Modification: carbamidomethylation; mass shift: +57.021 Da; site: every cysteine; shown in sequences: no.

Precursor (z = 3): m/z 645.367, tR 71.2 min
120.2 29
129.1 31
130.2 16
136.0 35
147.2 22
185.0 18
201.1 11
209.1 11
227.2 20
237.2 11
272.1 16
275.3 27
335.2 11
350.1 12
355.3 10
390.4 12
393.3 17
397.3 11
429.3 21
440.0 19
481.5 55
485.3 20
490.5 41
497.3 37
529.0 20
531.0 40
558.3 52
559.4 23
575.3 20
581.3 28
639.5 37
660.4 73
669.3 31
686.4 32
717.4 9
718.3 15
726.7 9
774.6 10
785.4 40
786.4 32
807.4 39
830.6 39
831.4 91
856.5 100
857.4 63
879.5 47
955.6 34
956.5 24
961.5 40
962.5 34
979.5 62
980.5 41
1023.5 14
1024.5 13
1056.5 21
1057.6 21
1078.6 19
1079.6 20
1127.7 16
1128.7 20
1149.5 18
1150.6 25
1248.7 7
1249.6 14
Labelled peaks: 856.5 y8 | 660.4 b5 | 857.4 y8 M+1 | 979.5 b8 | 558.3 y5 | 490.5 b8(2+) | 980.5 b8 M+1 | 531.0 b9-H2O(2+) | 785.4 y7 | 961.5 b8-H2O | 807.4 b6 | 830.6 b15(2+) | 497.3 b4 | 639.5 precursor-H2O(3+) | 136.0 imm. Y | 955.6 y9 | 686.4 y6 | 129.1 a1 or y1-H2O | 669.3 y6-NH3 | 120.2 imm. F | 275.3 y2 | 956.5 y9 M+1 | 559.4 y5 M+1 | 147.2 y1 | 1056.5 y10 | 575.3 b10(2+) | 529.0 y10(2+) | 1078.6 b9 | 440.0 b7(2+) | 185.0 b3(2+) | 1149.5 b10 | 393.3 y7(2+) | 1127.7 y11 | 774.6 y14-H2O(2+) | 717.4 b13(2+) | 1248.7 b11
First choice: RVIQYFATVAVQGPEKK
Posterior probability: 0.99
Lower-ranked matches: nothing close
Calculated mass: 1933.0785 Da; Backbone bonds with an ion: 13 of 16; Order taken from the database: R1-I3, P14-E15

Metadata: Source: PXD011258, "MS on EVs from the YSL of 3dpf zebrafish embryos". Organism(s): Danio rerio. The enzyme used for digestion was trypsin. Tandem mass spectra were obtained on LTQ Orbitrap by means of HCD fragmentation. Fragment masses are of low resolution, good to about 0.5 m/z.